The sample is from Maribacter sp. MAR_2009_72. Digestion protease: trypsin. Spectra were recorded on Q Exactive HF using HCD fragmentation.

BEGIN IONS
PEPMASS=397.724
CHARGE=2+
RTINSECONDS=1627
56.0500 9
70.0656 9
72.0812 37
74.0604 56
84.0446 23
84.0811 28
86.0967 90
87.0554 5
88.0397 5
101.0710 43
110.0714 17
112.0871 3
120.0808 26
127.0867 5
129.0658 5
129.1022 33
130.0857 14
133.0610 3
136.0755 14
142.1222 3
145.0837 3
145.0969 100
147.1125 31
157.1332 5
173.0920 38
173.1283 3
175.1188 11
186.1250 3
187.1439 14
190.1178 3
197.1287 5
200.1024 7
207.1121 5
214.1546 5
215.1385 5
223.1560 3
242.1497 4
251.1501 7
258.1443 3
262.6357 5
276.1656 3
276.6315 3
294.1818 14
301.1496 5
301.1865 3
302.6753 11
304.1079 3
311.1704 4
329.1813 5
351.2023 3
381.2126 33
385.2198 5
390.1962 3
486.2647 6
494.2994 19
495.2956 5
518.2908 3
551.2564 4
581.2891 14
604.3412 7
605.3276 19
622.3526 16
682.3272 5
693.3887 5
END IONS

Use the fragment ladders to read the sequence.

In neutral form, the 2+ precursor at m/z 397.724 has a mass of 793.433 Da.

The y ladder begins at 19.018 (water plus a proton) and is read from the C-terminus:
y1 147.1125: +128.0947 = K
y2 294.1818: +147.0693 = F
y3 381.2126: +87.0308 = S
y4 494.2994: +113.0868 = L/I
y5 622.3526: +128.0532 = Q
y6 693.3887: +71.0361 = A
Gap between the last y ion and the whole peptide (MH+): 101.05 = T

b-ion series, N-terminus onward, starting at 1.007 (a proton):
b2 173.0920: +172.0847 = tentatively A + T, order unknown
b3 301.1496: +128.0576 = Q

Spectrum assigned to TAQISFK (calc. 793.433 Da). The ladders do not distinguish L from I.

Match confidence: confident, 99%
Peaks accounted for: 74.0604 -> a1, 84.0446 -> imm. Q-NH3, 84.0811 -> imm. K-NH3, 86.0967 -> imm. L/I, 101.0710 -> imm. Q, 120.0808 -> imm. F, 129.1022 -> y1-H2O, 130.0857 -> y1-NH3, 145.0969 -> a2, 147.1125 -> y1, 173.0920 -> b2, 200.1024 -> internal AQ, 214.1546 -> internal QI-CO, 242.1497 -> internal QI, 294.1818 -> y2, 301.1496 -> b3, 302.6753 -> y5-H2O^2, 311.1704 -> internal QIS-H2O, 329.1813 -> internal QIS, 381.2126 -> y3, 494.2994 -> y4, 604.3412 -> y5-H2O, 605.3276 -> y5-NH3, 622.3526 -> y5, 693.3887 -> y6